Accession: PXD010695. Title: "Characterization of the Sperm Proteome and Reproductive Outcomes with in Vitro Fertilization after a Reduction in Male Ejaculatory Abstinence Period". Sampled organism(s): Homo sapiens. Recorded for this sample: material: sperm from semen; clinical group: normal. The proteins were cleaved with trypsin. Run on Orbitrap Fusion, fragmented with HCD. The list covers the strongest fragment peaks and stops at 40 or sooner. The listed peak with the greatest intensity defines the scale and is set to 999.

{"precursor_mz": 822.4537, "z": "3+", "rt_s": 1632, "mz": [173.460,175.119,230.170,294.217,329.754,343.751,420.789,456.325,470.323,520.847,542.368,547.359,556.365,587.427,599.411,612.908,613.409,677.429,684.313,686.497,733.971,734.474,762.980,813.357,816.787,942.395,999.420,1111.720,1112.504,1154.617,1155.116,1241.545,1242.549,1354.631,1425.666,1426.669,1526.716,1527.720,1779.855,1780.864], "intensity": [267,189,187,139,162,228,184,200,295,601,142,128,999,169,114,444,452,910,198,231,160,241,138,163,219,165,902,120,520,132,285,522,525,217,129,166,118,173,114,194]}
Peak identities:
y1 175.119
tag ion 230.170
b1(2+) 294.217
b2(2+) 343.751
b4(2+) 420.789
b5(2+) 470.323
b6(2+) 520.847
b7-18(2+) 547.359
b7(2+) 556.365
b1 587.427
b8(2+) 612.908
b8(2+) M+1 613.409
b9(2+) 677.429
y5 684.313
b2 686.497
b10(2+) 733.971
b10(2+) M+1 734.474
y6 813.357
y7 942.395
y8 999.420
b7 1111.720
y9 1112.504
y10 1241.545
y10 M+1 1242.549
y11 1354.631
y12 1425.666
y12 M+1 1426.669
y13 1526.716
y13 M+1 1527.720
y16 1779.855
y16 M+1 1780.864
Shortlist:
1. [+229.1629]-K[+229.1629]VPGVTAIELGEETC[+57.0215]TFR [secure]
Calculated mass: 2464.3401 Da; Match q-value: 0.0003; Precursor neutral mass: 2464.339 Da; Residues the ladder does not order: P3-G4, T14-F17